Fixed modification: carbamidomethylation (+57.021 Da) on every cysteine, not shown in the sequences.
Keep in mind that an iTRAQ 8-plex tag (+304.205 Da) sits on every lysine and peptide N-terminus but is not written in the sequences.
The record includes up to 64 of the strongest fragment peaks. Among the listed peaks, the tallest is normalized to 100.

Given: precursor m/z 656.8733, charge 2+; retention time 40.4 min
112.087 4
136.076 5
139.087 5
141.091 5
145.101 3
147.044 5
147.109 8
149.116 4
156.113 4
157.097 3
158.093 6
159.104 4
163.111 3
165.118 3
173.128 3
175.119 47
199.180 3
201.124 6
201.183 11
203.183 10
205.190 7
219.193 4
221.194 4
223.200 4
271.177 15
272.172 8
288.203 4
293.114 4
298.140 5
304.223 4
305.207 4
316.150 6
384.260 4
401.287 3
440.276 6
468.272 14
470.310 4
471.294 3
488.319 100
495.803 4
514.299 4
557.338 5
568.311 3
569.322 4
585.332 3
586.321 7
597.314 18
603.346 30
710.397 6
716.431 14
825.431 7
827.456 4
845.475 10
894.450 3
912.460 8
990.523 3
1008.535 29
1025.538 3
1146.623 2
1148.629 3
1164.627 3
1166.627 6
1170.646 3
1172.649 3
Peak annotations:
ion	m/z
Imm-R-NH3	112.09
Imm-Y	136.08
y1-NH3	158.09
internal SL-CO	173.13
y1	175.12
internal SL	201.12
y2-NH3	271.18
y2	288.20
internal IN(deam)S-H2O	298.14
internal IN(deam)S	316.15
y3-NH3	384.26
y3	401.29
a1	440.28
b1	468.27
y4-H2O	470.31
y4-NH3	471.29
y4	488.32
a2	569.32
y5-H2O	585.33
y5-NH3	586.32
b2	597.31
y5	603.35
b3	710.40
y6	716.43
b4	825.43
y7-H2O	827.46
y7	845.48
b5-H2O	894.45
b5	912.46
b6	1025.54
Best hit: YEIN(deam)SLIR 99%
Mods: deamidation on N4; Calculated mass: 1311.7341 Da; Precursor mass error: -1.6 ppm; Matched intensity: 66%; Cleavages seen: 7 of 7; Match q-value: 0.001; Precursor neutral mass: 1311.732 Da; Residues the ladder does not order: none

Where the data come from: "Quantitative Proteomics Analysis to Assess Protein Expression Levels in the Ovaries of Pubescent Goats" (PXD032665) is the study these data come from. Sample from Capra hircus. The sample: strain: Anhui white goat; material: ovary; itraq mix: prepubertal and pubertal ovaries. Proteins were proteolysed with trypsin. What were the spectra measured on? Q Exactive HF.